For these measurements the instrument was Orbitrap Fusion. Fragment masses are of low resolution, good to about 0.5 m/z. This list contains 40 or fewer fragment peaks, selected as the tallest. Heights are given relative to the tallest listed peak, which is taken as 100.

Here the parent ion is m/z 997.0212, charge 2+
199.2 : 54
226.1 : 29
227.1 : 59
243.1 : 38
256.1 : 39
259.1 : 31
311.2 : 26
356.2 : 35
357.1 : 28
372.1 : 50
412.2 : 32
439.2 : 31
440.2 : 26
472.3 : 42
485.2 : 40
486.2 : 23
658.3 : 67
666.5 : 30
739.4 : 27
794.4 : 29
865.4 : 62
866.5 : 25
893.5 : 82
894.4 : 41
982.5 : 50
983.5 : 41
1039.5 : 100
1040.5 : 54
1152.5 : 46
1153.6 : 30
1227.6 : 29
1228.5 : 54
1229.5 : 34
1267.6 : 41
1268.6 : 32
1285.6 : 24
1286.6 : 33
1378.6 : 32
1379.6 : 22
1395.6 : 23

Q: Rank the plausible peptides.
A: IIEELQDLGPQVWSETK(+8)
How sure: 0.99

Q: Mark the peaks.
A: 199.2 (a2); 227.1 (b2); 256.1 (y2); 356.2 (b3); 472.3 (y4); 485.2 (b4); 658.3 (y5); 739.4 (y6-18); 982.5 (y8); 1039.5 (y9); 1040.5 (y9 M+1); 1152.5 (y10); 1153.6 (y10 M+1); 1267.6 (y11); 1268.6 (y11 M+1); 1395.6 (y12)

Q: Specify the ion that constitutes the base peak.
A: The annotation at m/z 1039.5 is y9, which stands for the last 9 residues (GPQVWSETK), charge 1+.